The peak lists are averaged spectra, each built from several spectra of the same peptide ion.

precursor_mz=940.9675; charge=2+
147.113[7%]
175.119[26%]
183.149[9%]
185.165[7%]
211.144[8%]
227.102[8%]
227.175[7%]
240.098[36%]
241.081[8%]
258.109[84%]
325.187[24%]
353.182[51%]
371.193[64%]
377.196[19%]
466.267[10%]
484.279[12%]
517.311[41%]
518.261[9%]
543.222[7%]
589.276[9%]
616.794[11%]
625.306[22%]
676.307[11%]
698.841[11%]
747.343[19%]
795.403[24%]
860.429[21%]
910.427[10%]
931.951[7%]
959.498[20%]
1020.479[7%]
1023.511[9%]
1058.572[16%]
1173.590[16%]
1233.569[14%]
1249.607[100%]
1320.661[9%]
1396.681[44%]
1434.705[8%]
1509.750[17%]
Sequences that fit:
1. EQIIF[+0.9840]PEIDYDKVDR 99%
Modifications: deamidation on F5
Formula: C85H129N19O29
Monoisotopic mass: 1879.9204 Da
Organism: Escherichia coli
Order not shown by the fragments: E1-Q2, P6-E7, K12-D14
Marked peaks:
  175.119 y1
  227.102 int. PE
  227.175 int. II
  240.098 b2-18
  241.081 b2-17
  258.109 b2
  353.182 b3-18
  371.193 b3
  466.267 b4-18
  484.279 b4
  517.311 y4
  616.794 y10-17^2+
  625.306 y10^2+
  795.403 y6
  910.427 y7
  1023.511 y8
  1249.607 b10

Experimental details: organism=Escherichia coli. Fragmentation mode: HCD.